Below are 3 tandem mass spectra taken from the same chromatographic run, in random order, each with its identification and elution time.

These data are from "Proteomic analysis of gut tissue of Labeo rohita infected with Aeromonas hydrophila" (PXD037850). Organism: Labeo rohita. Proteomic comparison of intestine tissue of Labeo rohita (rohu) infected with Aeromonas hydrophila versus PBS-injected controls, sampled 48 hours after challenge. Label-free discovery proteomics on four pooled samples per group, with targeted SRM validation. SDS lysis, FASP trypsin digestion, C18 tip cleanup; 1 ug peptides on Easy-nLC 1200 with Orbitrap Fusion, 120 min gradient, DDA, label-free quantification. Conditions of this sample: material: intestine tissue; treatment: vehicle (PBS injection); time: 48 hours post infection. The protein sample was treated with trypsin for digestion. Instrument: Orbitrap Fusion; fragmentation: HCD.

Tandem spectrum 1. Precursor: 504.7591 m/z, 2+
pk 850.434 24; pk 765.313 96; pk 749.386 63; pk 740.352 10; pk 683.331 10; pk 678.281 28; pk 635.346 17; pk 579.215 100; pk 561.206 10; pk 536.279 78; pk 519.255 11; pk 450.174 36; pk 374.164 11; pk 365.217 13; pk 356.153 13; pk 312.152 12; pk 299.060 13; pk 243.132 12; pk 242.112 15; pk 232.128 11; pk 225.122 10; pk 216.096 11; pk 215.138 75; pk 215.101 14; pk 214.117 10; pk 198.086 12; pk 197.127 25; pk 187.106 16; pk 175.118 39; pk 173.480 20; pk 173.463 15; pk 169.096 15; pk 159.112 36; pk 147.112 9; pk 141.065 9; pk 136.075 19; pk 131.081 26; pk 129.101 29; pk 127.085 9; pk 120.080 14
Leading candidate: (cam)-TTNVPTYR 0.90
Annotation:
ion	m/z
y4	536.28
y6	749.39
y1	175.12
a1	131.08
y7	850.43
imm Y	136.08
y5	635.35
b2-H2O	242.11
b3-H2O	356.15
a2	232.13
y4-NH3	519.26
b3	374.16
tR = 31.9 min

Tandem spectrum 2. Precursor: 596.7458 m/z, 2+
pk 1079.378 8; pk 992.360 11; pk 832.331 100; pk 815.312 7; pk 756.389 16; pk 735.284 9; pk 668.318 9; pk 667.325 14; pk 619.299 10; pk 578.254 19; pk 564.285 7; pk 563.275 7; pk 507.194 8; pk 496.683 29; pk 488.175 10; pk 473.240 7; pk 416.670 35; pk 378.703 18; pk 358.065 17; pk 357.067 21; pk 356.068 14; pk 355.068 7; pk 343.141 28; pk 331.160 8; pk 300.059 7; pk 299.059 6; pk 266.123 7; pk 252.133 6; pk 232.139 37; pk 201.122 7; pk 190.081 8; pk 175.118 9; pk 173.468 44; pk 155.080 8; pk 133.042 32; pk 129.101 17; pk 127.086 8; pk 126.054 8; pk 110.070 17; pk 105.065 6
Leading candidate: LSC(cam)PNNC(cam)N(deam)GR 0.99
Annotation:
ion	m/z
y7	832.33
y2	232.14
y7^2	416.67
imm C(cam)	133.04
y8^2	496.68
b3-H2O	343.14
y8	992.36
y8-NH3^2	488.18
y1	175.12
y6	735.28
y4	507.19
b2	201.12
y7-NH3	815.31
tR = 21.5 min

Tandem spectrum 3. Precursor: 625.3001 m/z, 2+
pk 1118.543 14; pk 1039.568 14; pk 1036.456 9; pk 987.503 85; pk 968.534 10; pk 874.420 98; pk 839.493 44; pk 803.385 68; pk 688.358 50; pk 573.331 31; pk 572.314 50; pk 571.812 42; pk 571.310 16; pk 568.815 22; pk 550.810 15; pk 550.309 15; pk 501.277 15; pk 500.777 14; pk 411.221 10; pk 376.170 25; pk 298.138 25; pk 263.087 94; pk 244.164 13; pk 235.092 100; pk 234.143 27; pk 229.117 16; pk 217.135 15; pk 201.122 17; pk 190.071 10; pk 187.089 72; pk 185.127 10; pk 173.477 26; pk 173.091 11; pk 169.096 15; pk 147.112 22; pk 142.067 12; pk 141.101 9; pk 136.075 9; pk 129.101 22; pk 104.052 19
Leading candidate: MMLADN(deam)GQQLK 0.99
Annotation:
ion	m/z
a2	235.09
y8	874.42
b2	263.09
y9	987.50
y7	803.39
y6	688.36
y5	573.33
b3	376.17
y1	147.11
y1-H2O	129.10
imm M	104.05
y10	1118.54
LA internal	185.13
tR = 50.9 min